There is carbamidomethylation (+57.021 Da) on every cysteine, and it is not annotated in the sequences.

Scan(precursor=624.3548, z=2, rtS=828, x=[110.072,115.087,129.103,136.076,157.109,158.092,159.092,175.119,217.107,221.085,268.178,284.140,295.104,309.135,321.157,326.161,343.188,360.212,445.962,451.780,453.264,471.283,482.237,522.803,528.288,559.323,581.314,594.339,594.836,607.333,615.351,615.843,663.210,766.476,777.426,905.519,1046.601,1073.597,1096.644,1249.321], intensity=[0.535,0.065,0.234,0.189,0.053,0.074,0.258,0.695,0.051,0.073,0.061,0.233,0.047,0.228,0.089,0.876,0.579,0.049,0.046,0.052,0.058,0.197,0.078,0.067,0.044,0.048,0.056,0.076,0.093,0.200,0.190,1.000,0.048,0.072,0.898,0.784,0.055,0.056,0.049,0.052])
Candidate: WRKPVVGSYR, probability 99%
PTMs: none
Calculated mass: 1246.6935 Da
Mass error: +1.3 ppm
Cleavages seen: 4 of 9
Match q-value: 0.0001
Precursor neutral mass: 1246.695 Da
Residues whose order the peaks leave open: W1-R2, P4-V6, G7-Y9
Peak annotations:
prec-NH3²⁺	615.843
y7	777.426
b2-NH3	326.161
y8	905.519
y1	175.119
b2	343.188
imm(W)	159.092
b3	471.283
prec-H2O²⁺	615.351
imm(Y)	136.076
y2-NH3	321.157
y4	482.237
y1-NH3	158.092
b6	766.476
y9-NH3²⁺	522.803
y8²⁺	453.264
b9	1073.597
y1-H2O	157.109
b9-H2O²⁺	528.288

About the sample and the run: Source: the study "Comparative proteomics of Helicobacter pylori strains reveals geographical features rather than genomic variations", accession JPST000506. Recorded for this sample: organism: Helicobacter pylori. Proteins were digested with trypsin.